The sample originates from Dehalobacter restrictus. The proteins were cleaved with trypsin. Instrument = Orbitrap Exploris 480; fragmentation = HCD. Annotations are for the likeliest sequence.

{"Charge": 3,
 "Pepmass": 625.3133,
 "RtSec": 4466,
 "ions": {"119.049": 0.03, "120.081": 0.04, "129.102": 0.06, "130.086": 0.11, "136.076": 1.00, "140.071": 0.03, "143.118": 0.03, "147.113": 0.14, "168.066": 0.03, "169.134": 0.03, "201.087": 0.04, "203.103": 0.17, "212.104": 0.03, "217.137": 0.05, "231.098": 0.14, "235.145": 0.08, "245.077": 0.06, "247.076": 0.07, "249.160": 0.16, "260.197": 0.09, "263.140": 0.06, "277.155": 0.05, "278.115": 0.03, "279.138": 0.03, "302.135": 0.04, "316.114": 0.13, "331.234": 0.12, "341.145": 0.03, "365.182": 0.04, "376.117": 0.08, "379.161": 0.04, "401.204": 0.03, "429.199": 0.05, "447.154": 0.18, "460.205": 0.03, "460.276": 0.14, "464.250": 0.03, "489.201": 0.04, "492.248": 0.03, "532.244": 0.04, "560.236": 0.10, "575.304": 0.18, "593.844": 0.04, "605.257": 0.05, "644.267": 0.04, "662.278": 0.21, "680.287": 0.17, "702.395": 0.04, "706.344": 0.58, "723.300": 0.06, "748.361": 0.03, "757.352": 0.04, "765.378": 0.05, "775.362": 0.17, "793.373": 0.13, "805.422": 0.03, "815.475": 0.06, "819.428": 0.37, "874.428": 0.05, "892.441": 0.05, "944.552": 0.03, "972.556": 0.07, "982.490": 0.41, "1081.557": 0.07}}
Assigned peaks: y1 +K at 147.113 | y2 +I at 260.197 | y3 +A at 331.234 | y4 +E at 460.276 | y5 +D at 575.304 | y6 +M at 706.344 | y7 +L at 819.428 | y8 +Y at 982.490 | y9 +V at 1081.557 | b2 +TE at 231.098 | b3 +A at 302.135 | b5 +TG at 460.205 | b7 +YG at 680.287 | b8 +L at 793.373 | b9 +V at 892.441 | y1-H2O at 129.102 | y1-NH3 at 130.086 | b6-H2O at 605.257 | b7-H2O at 662.278 | b8-H2O at 775.362 | b9-H2O at 874.428 | a2 at 203.103 | a8 at 765.378 | int EA at 201.087 | int VY-CO at 235.145 | int DE at 245.077 | int MD at 247.076 | int YL-CO at 249.160 | int VY at 263.140 | int YL at 277.155 | int GYG at 278.115 | int DEA at 316.114 | int MDE at 376.117 | int TGYG at 379.161 | int DEAI at 429.199 | int MDEA at 447.154 | int LMDE at 489.201 | immonium Y at 136.076
Top hit: TEATGYGLVYLMDEAIK (very high, 99%)
Modified residues: none; Molecular formula: C84H132N18O28S; Calculated monoisotopic mass: 1872.9179 Da; Precursor mass error: +0.1 ppm; Explained intensity: 84%; Bonds covered: 13 of 16; Protein match: Glutamate dehydrogenase (GQ588_12140, A0A857DL77); Residues: 205-221; Species: Dehalobacter restrictus; Observed mass: 1872.918 Da; Stretches of unproven order: T1-E2, T4-G5, Y6-G7